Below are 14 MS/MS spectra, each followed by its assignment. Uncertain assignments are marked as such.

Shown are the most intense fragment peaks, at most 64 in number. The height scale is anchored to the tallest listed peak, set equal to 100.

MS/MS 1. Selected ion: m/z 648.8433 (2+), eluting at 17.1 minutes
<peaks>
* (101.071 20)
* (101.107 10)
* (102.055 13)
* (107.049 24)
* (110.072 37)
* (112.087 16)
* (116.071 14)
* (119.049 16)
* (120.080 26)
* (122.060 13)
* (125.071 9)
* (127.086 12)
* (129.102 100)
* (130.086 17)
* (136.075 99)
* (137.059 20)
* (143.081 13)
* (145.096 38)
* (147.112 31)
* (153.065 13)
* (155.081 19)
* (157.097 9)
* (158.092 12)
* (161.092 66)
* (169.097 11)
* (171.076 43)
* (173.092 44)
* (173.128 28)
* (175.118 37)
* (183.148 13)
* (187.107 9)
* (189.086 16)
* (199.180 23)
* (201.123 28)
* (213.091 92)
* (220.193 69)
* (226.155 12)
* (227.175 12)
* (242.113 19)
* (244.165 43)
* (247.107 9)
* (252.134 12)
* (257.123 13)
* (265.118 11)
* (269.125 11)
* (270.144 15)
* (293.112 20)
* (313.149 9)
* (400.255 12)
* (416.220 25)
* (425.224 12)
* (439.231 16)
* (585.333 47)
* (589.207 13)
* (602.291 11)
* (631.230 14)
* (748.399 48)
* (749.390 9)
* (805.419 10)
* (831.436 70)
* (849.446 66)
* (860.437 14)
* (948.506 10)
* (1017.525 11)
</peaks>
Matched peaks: {"161.092": "y2 +AA", "400.255": "b4", "585.333": "b7 +GGA", "748.399": "b8 +Y", "849.446": "b9 +T", "425.224": "b9^2", "948.506": "b10 +V", "143.081": "y2-H2O", "831.436": "b9-H2O", "416.220": "b9-H2O^2", "1017.525": "b11-H2O", "101.107": "a1", "257.123": "int. AGGA", "136.075": "immonium Y"}
Top candidate: KTVAGGAYTVSTAA
Est. probability: 0.90
Alternatives: none found

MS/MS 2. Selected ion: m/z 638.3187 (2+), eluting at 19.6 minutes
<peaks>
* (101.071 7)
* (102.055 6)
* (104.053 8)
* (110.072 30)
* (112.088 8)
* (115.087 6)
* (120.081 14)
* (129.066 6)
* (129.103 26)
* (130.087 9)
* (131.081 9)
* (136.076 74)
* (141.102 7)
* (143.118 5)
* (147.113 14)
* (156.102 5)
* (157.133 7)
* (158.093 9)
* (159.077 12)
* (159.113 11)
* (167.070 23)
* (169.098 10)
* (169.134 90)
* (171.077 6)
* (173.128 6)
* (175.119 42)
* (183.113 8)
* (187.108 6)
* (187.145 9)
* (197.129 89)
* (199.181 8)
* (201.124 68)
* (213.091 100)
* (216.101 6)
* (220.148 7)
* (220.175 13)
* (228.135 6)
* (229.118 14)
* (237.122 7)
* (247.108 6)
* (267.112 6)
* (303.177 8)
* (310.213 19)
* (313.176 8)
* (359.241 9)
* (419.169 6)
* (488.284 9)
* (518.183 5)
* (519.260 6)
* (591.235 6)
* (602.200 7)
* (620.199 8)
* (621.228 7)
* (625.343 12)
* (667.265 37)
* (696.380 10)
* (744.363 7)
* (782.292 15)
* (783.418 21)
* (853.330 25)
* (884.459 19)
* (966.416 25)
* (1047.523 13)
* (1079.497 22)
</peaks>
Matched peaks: {"175.119": "y1 +R", "359.241": "y3 +AI", "488.284": "y4 +E", "625.343": "y5 +H", "313.176": "y5^2", "696.380": "y6 +A", "783.418": "y7 +S", "884.459": "y8 +T", "1047.523": "y9 +Y", "229.118": "b2 +DI", "158.093": "y1-NH3", "201.124": "a2", "102.055": "immonium E", "110.072": "immonium H", "112.088": "immonium R-NH3", "136.076": "immonium Y"}
Top candidate: DIYTSAHEAIR
Est. probability: 0.99
Alternatives: none found

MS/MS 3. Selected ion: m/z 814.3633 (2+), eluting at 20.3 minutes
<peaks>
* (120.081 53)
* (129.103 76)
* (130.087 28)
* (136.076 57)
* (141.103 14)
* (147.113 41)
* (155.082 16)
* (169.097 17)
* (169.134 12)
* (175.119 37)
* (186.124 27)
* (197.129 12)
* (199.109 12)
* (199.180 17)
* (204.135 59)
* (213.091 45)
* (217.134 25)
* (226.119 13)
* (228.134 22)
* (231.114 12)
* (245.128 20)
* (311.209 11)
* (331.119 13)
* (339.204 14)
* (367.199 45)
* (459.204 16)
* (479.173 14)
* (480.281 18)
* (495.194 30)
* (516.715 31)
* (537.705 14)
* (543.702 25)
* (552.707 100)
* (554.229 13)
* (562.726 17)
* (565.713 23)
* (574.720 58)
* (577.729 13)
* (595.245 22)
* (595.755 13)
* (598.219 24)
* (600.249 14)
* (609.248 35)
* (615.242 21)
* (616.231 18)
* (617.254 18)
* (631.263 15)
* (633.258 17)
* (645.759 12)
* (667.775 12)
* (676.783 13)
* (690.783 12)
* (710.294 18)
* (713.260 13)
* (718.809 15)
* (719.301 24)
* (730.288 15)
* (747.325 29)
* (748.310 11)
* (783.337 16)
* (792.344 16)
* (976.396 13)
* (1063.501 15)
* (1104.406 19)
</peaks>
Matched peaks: {"147.113": "y1 +K", "204.135": "y2 +G", "367.199": "y3 +Y", "480.281": "y4 +L", "633.258": "y5 +D[Cation:K]", "245.128": "b2 +FP", "574.720": "b10^2", "631.263": "b11^2 +L", "129.103": "y1-H2O", "130.087": "y1-NH3", "186.124": "y2-H2O", "615.242": "y5-H2O", "616.231": "y5-NH3", "730.288": "y6-H2O", "565.713": "b10-H2O^2", "217.134": "a2", "120.081": "immonium F", "136.076": "immonium Y"}
Top candidate: FPTPVSHNDDLYGK with a potassium ion in place of a proton (+37.956 Da); the site is not settled
Est. probability: 0.40
Alternatives: none found

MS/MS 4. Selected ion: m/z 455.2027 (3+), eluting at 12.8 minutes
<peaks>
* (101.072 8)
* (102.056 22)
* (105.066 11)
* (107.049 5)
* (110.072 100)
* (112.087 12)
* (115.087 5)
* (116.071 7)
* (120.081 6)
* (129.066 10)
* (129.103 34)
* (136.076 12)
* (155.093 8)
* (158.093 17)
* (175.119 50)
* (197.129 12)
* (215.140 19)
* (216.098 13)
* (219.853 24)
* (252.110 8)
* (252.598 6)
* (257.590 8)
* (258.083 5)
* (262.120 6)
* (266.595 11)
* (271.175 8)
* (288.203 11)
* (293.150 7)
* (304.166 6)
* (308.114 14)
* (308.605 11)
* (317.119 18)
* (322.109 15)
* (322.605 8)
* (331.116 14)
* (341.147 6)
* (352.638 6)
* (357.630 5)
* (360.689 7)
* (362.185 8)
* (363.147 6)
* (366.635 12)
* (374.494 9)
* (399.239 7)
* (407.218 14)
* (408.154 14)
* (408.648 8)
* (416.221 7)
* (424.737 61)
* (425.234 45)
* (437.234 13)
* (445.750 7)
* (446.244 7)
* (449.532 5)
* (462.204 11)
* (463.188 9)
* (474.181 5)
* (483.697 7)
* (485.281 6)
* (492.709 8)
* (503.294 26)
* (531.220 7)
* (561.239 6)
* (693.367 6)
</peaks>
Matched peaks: {"175.119": "y1 +R", "288.203": "y2 +L", "503.294": "y4 +SQ", "492.709": "y8^2", "561.239": "y9^2 +H", "374.494": "y9^3", "331.116": "b5^2", "366.635": "b6^2 +A", "158.093": "y1-NH3", "271.175": "y2-NH3", "399.239": "y3-NH3", "485.281": "y4-H2O", "483.697": "y8-H2O^2", "362.185": "b3-H2O", "322.109": "b5-H2O^2", "322.605": "b5-NH3^2", "357.630": "b6-H2O^2", "102.056": "a1", "215.140": "a2", "449.532": "prec-NH3^3", "216.098": "int. SQ", "252.110": "int. HN", "101.072": "immonium Q", "110.072": "immonium H", "112.087": "immonium R-NH3"}
Top candidate: EIHNEAESQLR plus a calcium ion in place of two protons (+37.947 Da), site not determined
Est. probability: 0.90
Alternatives: none found

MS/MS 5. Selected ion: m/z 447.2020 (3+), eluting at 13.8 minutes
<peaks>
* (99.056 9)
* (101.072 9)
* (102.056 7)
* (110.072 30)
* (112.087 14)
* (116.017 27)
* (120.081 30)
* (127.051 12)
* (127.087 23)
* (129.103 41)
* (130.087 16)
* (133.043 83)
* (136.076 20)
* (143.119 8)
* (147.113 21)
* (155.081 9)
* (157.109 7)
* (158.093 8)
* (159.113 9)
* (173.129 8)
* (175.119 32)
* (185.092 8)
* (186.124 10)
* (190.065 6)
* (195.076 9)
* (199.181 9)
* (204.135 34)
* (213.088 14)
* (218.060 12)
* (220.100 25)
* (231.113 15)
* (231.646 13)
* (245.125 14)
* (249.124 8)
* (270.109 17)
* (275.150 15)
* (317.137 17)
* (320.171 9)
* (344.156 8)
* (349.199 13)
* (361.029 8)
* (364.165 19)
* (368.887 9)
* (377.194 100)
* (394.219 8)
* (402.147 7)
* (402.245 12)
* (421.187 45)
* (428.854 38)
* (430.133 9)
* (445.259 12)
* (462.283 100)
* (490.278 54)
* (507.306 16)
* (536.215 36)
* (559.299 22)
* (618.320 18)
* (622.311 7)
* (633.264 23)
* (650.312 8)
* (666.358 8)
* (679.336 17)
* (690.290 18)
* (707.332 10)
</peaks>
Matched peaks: {"147.113": "y1 +K", "204.135": "y2 +G", "364.165": "y3 +C[Carbamidomethyl]", "421.187": "y4 +G", "536.215": "y5 +N[Deamidated]", "633.264": "y6 +P", "317.137": "y6^2", "690.290": "y7 +G", "320.171": "b2 +RY", "377.194": "b3 +G", "490.278": "b4 +I", "650.312": "b5 +C[Carbamidomethyl]", "707.332": "b6 +G", "129.103": "y1-H2O", "130.087": "y1-NH3", "186.124": "y2-H2O", "349.199": "a3", "462.283": "a4", "622.311": "a5", "679.336": "a6", "270.109": "int. GPN[Deamidated]", "112.087": "immonium R-NH3", "133.043": "immonium C(cam)", "136.076": "immonium Y"}
Top candidate: RYGIC[Carbamidomethyl]GPN[Deamidated]GC[Carbamidomethyl]GK
Est. probability: 0.99
Alternatives: none found

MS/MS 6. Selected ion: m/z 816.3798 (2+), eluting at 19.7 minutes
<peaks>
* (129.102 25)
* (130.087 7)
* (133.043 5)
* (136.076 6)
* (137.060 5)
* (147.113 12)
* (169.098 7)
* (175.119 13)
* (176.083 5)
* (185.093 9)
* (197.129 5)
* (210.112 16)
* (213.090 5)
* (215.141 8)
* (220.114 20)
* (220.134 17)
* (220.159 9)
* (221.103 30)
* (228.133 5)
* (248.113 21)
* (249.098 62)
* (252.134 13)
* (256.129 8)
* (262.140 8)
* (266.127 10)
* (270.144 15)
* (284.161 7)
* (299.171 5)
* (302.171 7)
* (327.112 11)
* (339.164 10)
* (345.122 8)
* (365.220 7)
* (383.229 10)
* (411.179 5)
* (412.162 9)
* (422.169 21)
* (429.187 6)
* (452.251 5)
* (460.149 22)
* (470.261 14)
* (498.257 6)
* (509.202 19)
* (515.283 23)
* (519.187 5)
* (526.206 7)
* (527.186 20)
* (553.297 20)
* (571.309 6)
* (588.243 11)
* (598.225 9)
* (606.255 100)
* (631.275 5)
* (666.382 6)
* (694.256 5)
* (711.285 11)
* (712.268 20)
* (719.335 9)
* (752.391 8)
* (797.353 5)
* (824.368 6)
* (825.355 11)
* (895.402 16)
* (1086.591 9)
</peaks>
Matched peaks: {"147.113": "y1 +K", "262.140": "y2 +D", "422.169": "y3 +C[Carbamidomethyl]", "509.202": "y4 +S", "606.255": "y5 +P", "719.335": "y6 +I", "266.127": "b2 +QH", "429.187": "b3 +Y", "129.102": "y1-H2O", "130.087": "y1-NH3", "588.243": "y5-H2O", "248.113": "b2-H2O", "249.098": "b2-NH3", "411.179": "b3-H2O", "412.162": "b3-NH3", "526.206": "b4-H2O", "527.186": "b4-NH3", "598.225": "b5-NH3", "711.285": "b6-H2O", "712.268": "b6-NH3", "824.368": "b7-H2O", "825.355": "b7-NH3", "895.402": "b8-H2O", "185.093": "int. PS", "228.133": "int. NI", "299.171": "int. ANI", "327.112": "int. PSC[Carbamidomethyl]-H2O", "345.122": "int. PSC[Carbamidomethyl]", "460.149": "int. PSC[Carbamidomethyl]D", "133.043": "immonium C(cam)", "136.076": "immonium Y"}
Top candidate: QHYDANIAIPSC[Carbamidomethyl]DK
Est. probability: 0.99
Alternatives: none found

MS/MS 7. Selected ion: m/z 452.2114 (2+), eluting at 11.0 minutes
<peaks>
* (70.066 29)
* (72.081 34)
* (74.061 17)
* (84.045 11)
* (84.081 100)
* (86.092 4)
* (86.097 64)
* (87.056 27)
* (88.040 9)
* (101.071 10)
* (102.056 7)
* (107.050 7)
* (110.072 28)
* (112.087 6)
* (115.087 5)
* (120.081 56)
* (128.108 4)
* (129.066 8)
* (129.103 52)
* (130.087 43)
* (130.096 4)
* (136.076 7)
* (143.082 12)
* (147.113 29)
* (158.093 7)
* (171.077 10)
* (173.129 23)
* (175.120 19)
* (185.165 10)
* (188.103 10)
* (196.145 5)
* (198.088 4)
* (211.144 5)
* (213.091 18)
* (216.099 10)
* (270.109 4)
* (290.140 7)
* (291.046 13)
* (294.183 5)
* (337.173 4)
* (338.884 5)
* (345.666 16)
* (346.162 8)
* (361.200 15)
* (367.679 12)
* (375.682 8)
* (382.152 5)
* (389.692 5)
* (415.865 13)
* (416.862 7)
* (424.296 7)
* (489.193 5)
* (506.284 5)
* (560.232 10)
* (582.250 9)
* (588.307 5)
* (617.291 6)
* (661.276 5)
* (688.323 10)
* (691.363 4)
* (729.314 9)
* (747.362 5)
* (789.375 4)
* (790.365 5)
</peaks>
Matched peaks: {"147.113": "y1 +K", "294.183": "y2 +F", "617.291": "y5 +AE[Cation:Na]T", "688.323": "y6 +A", "789.375": "y7 +T", "216.099": "b2 +NT", "129.103": "y1-H2O", "130.087": "y1-NH3", "198.088": "b2-H2O", "270.109": "b3-NH3", "87.056": "a1", "188.103": "a2", "74.061": "immonium T", "84.081": "immonium K-NH3", "120.081": "immonium F"}
Top candidate: NTAAETFK + a sodium ion in place of a proton (+21.982 Da) (site open)
Est. probability: 0.90
Alternatives: none found

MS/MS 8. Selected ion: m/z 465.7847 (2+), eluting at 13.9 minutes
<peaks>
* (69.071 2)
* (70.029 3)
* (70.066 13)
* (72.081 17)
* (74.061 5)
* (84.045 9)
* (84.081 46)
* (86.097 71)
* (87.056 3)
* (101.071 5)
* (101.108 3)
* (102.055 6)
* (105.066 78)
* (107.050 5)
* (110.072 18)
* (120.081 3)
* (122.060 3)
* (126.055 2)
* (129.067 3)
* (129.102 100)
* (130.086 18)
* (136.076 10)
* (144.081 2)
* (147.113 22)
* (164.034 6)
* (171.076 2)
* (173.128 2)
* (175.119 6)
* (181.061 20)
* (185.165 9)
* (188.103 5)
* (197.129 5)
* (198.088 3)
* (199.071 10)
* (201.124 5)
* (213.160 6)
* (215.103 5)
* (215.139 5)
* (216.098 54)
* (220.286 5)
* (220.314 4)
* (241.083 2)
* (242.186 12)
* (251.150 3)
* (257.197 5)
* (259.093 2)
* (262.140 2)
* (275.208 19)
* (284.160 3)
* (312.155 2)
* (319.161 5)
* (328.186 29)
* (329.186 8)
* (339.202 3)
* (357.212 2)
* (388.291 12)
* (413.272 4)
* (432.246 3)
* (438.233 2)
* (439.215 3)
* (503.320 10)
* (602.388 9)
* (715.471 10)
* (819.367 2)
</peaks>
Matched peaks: {"147.113": "y1 +K", "275.208": "y2 +K", "388.291": "y3 +L", "503.320": "y4 +D", "602.388": "y5 +V", "715.471": "y6 +L", "216.098": "b2 +SQ", "329.186": "b3 +L", "129.102": "y1-H2O", "130.086": "y1-NH3", "257.197": "y2-H2O", "198.088": "b2-H2O", "199.071": "b2-NH3", "312.155": "b3-NH3", "188.103": "a2", "328.186": "int. LVD", "357.212": "int. DLK", "72.081": "immonium V", "84.045": "immonium Q-NH3", "84.081": "immonium K-NH3", "86.097": "immonium L/I", "101.071": "immonium Q", "101.108": "immonium K"}
Top candidate: SQLVDLKK
Est. probability: 0.99
Alternatives: none found

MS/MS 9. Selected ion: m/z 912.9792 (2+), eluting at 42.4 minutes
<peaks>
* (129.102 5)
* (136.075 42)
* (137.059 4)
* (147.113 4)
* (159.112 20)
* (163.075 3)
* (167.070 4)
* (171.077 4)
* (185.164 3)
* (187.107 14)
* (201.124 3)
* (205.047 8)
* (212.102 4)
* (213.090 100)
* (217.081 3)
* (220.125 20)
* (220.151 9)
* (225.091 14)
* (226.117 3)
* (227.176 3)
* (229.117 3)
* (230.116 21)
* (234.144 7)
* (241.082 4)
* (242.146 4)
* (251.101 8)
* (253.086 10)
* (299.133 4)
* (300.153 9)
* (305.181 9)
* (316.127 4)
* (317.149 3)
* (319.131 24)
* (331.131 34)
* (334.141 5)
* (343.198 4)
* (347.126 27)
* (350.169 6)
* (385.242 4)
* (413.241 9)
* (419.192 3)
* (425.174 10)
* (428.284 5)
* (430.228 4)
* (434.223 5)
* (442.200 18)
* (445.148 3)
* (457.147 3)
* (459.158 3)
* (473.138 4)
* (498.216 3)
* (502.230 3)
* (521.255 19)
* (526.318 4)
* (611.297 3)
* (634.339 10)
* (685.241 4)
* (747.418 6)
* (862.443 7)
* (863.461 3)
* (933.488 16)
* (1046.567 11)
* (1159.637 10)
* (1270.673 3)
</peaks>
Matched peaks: {"147.113": "y1 +K", "234.144": "y2 +S", "305.181": "y3 +A", "434.223": "y4 +E", "521.255": "y5 +S", "634.339": "y6 +I", "747.418": "y7 +I", "862.443": "y8 +D", "933.488": "y9 +A", "1046.567": "y10 +L", "187.107": "b2 +SV", "350.169": "b3 +Y", "129.102": "y1-H2O", "1270.673": "y12-NH3", "419.192": "b4-H2O", "159.112": "a2", "300.153": "int. LAD", "343.198": "int. TQL", "413.241": "int. LLAD", "430.228": "int. STQL", "136.075": "immonium Y"}
Top candidate: SVYSTQLLADIISEASK
Est. probability: 0.99
Alternatives: none found

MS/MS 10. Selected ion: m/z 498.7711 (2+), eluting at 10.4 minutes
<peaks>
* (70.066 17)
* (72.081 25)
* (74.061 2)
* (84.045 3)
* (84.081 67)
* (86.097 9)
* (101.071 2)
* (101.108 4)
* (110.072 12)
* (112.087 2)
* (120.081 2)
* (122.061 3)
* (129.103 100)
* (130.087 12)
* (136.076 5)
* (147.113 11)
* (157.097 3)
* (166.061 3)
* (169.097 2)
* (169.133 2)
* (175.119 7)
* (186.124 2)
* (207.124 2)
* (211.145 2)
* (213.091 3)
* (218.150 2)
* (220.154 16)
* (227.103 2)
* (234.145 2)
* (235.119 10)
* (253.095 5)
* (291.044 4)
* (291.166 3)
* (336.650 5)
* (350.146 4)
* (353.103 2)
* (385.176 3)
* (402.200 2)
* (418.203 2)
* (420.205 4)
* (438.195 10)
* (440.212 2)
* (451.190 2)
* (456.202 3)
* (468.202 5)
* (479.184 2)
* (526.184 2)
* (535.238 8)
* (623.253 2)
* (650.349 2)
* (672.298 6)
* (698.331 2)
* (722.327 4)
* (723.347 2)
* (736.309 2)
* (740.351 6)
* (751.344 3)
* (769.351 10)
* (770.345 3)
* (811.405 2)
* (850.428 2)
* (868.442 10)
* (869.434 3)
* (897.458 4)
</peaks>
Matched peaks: {"147.113": "y1 +K", "218.150": "y2 +A", "698.331": "y6", "811.405": "y7 +I", "868.442": "y8 +G", "186.124": "b2 +KG", "850.428": "b8", "129.103": "y1-H2O", "130.087": "y1-NH3", "169.097": "b2-NH3", "101.108": "a1", "72.081": "immonium V", "74.061": "immonium T", "84.045": "immonium E-H2O", "84.081": "immonium K-NH3", "86.097": "immonium L/I"}
Top candidate: KGITEEVAK + a sodium ion in place of a proton (+21.982 Da) (site open)
Est. probability: 0.70
Alternatives: none found

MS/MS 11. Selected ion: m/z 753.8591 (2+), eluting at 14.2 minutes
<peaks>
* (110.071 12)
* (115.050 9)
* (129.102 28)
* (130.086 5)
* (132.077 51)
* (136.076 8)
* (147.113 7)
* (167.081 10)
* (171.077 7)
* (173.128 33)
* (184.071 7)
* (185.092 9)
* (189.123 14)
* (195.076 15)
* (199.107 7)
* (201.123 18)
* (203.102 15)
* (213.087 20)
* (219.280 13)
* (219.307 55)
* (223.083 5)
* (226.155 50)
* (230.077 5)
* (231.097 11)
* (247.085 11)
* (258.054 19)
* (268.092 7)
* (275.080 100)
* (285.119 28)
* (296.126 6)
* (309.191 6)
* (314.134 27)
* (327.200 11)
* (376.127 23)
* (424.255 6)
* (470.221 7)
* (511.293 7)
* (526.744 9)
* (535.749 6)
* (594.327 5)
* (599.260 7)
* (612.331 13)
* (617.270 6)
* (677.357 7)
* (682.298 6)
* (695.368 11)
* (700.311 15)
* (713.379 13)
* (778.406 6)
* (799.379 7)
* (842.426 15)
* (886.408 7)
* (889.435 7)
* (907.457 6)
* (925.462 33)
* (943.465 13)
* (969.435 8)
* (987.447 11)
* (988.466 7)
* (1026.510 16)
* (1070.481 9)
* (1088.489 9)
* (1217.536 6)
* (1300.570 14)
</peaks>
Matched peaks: {"189.123": "y2 +VA", "275.080": "b2 +NC[Carbamidomethyl]", "376.127": "b3 +T", "799.379": "b7", "886.408": "b8 +S", "987.447": "b9 +T", "1088.489": "b10 +T", "1217.536": "b11 +E", "258.054": "b2-NH3", "969.435": "b9-H2O", "1070.481": "b10-H2O", "535.749": "b10-H2O^2", "1300.570": "b12-H2O", "247.085": "a2", "309.191": "int. TPK-H2O", "327.200": "int. TPK", "424.255": "int. TPKP", "612.331": "int. PKPTST"}
Top candidate: NC[Carbamidomethyl]TPKPTSTTETVA
Est. probability: 0.99
Alternatives: none found

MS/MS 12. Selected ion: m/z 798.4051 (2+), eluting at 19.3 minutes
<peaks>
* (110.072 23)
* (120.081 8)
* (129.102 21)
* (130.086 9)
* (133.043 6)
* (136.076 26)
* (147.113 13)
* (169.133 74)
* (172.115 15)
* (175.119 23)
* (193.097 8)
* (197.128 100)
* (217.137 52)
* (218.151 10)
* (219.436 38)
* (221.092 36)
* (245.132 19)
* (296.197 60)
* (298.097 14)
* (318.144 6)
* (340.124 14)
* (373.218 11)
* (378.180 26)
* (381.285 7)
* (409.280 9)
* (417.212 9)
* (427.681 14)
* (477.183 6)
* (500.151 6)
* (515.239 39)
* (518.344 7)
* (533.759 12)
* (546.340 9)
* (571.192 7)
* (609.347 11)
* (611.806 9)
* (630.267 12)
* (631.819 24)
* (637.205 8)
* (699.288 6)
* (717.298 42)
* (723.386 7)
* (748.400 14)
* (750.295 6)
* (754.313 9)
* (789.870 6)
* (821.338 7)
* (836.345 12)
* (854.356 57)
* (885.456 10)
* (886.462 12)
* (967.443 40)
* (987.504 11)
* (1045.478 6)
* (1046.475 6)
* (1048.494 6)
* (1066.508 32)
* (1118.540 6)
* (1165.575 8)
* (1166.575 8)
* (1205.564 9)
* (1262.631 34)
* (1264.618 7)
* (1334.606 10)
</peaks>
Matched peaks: {"147.113": "y1 +K", "218.151": "y2 +A", "378.180": "y3 +C[Carbamidomethyl]", "515.239": "y4 +H", "630.267": "y5 +D", "717.298": "y6 +S", "854.356": "y7 +H", "427.681": "y7^2", "967.443": "y8 +L", "1066.508": "y9 +V", "533.759": "y9^2", "1165.575": "y10 +V", "1262.631": "y11 +P", "631.819": "y11^2", "221.092": "b2 +YG", "129.102": "y1-H2O", "130.086": "y1-NH3", "699.288": "y6-H2O", "836.345": "y7-H2O", "1048.494": "y9-H2O", "193.097": "a2", "169.133": "int. PV-CO", "197.128": "int. PV", "296.197": "int. PVV", "298.097": "int. HC[Carbamidomethyl]", "340.124": "int. HSD", "409.280": "int. IPVV", "477.183": "int. HSDH", "546.340": "int. PVVLH", "110.072": "immonium H", "133.043": "immonium C(cam)", "136.076": "immonium Y", "1166.575": "y10 13C"}
Top candidate: YGIPVVLHSDHC[Carbamidomethyl]AK
Est. probability: 0.99
Alternatives: none found

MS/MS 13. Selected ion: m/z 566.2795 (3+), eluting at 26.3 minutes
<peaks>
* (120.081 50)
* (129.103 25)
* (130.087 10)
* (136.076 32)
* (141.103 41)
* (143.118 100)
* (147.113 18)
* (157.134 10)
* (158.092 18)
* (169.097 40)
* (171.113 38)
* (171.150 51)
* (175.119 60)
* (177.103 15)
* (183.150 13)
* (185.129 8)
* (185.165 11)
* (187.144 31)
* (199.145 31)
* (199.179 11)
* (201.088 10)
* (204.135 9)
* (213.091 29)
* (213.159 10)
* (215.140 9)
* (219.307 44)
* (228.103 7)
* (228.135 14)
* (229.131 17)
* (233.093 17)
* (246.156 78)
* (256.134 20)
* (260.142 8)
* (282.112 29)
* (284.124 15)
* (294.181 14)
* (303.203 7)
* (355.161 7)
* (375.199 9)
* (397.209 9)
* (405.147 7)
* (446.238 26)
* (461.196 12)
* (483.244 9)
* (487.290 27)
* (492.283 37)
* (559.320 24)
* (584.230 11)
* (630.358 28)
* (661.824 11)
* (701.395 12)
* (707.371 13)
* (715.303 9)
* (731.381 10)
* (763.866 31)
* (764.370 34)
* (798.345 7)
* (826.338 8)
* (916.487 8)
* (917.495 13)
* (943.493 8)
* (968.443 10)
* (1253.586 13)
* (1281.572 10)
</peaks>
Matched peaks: {"175.119": "y1 +R", "246.156": "y2 +A", "446.238": "y4 +AE", "559.320": "y5 +I", "630.358": "y6 +A", "701.395": "y7 +A", "943.493": "y9 +NQ", "661.824": "y12^2 +IE[Cation:Na]D", "763.866": "y14^2 +GF", "171.113": "b2 +AV", "228.135": "b3 +G", "375.199": "b4 +F", "158.092": "y1-NH3", "229.131": "y2-NH3", "143.118": "a2", "120.081": "immonium F", "764.370": "y14^2 13C"}
Top candidate: AVGFIEDNQAAIAEAR with a sodium ion in place of a proton (+21.982 Da) (unlocalised)
Est. probability: 0.90
Alternatives: none found

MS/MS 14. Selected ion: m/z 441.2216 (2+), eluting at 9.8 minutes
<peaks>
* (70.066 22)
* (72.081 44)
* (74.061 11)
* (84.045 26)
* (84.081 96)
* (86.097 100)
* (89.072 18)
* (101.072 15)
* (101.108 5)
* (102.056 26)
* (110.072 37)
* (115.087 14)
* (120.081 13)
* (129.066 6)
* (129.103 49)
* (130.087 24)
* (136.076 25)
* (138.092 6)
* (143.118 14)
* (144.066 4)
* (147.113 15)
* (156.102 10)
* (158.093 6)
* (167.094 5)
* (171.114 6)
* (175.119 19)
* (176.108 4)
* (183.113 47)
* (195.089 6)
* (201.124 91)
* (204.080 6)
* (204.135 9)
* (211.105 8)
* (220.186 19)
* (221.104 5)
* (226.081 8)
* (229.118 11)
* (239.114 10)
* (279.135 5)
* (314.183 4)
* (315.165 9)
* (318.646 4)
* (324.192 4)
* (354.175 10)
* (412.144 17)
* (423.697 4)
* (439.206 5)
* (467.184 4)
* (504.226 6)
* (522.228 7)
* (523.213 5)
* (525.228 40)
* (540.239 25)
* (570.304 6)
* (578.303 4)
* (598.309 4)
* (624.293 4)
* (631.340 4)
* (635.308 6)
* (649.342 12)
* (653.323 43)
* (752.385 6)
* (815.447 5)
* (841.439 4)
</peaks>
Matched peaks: {"147.113": "y1 +K", "204.135": "y2 +G", "540.239": "y5 +GE[Cation:Na]Q", "653.323": "y6 +L", "752.385": "y7 +V", "229.118": "b2 +EV", "129.103": "y1-H2O", "130.087": "y1-NH3", "314.183": "y3-H2O", "315.165": "y3-NH3", "522.228": "y5-H2O", "523.213": "y5-NH3", "635.308": "y6-H2O", "211.105": "b2-H2O", "324.192": "b3-H2O", "102.056": "a1", "201.124": "a2", "143.118": "int. LG-CO", "171.114": "int. LG", "72.081": "immonium V", "84.045": "immonium E-H2O", "84.081": "immonium K-NH3", "86.097": "immonium L/I", "101.072": "immonium Q", "101.108": "immonium K"}
Top candidate: EVLGEQGK, carrying a sodium ion in place of a proton (+21.982 Da) at an undetermined site
Est. probability: 0.90
Alternatives: none found

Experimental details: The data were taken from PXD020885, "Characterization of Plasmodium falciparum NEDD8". Taxon: Saccharomyces cerevisiae. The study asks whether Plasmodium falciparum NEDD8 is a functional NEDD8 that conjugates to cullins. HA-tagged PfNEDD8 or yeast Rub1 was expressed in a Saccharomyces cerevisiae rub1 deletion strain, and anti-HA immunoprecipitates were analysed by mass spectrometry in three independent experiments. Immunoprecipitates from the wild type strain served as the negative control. Experimental condition: strain: BY4741; material: anti-HA immunoprecipitate of cell lysate; genotype: rub1 deletion expressing HA-tagged P. falciparum NEDD8; treatment: anti-HA immunoprecipitation; medium: YPD; extract: in-gel tryptic digest. Protein digestion was performed with trypsin. Measured on Q Exactive HF (HCD).